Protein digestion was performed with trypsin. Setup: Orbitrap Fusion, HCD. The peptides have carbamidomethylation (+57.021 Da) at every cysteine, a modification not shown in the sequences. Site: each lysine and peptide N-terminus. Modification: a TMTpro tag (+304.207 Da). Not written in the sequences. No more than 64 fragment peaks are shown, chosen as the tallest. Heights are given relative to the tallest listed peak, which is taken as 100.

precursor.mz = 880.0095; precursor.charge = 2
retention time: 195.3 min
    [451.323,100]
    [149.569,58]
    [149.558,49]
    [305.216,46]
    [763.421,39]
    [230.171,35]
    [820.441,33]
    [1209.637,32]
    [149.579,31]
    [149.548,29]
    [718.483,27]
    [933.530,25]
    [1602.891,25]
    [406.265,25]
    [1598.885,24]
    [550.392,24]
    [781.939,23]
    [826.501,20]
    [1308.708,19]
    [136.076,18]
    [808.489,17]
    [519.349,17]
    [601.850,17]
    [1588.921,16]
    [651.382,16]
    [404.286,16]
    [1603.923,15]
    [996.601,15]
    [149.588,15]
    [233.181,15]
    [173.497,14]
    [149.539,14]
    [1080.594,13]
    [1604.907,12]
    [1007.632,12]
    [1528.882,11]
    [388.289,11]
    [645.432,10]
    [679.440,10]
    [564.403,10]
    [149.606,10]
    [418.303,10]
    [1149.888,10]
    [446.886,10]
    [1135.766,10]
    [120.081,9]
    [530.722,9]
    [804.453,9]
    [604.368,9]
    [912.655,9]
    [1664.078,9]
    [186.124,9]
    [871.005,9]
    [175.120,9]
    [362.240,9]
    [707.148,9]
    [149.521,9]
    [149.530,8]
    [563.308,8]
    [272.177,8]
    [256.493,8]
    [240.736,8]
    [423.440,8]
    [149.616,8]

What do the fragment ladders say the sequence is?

The precursor ion at m/z 880.0095 carries charge 2+, so its neutral mass is 1758.004 Da.

y ions read from the C-terminal end; the starting point is water plus a proton (19.018):
y1 451.323: +432.305 = K(+304.21)
y2 550.392: +99.069 = V
y3 679.440: +129.048 = E
y4 826.501: +147.061 = F
Delta (MH+ - last y): 932.51 = an open gap

b ladder, read from the N-terminal end, beginning with a proton (1.007):
b1 406.265: +405.258 = T with the terminal +304.21
b2 519.349: +113.084 = L/I
b4 763.421: +244.072 = tentatively D + E, or M(+15.99) + P, order unknown
b5 820.441: +57.020 = G
b6 933.530: +113.089 = L/I
b7 1080.594: +147.064 = F
b8 1209.637: +129.043 = E
b9 1308.708: +99.071 = V
Subtract the last b ion from the whole peptide (MH+, less water): 432.29 = K(+304.21)

Sequence with mass gaps: TL[gap 244.072]GLFEVK. I and L are not distinguished.

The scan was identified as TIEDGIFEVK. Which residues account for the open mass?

ED weighs 244.070, for the gap of 244.072.
The peptide's calculated mass is 1758.006 Da.

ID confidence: 0.99
Assignments:
451.323: y1
550.392: y2
679.440: y3
826.501: y4
406.265: b1
519.349: b2
763.421: b4
820.441: b5
933.530: b6
1080.594: b7
1209.637: b8
1308.708: b9
808.489: y4-18
871.005: precursor-18^2+
120.081: immonium F
305.216: cleaved tag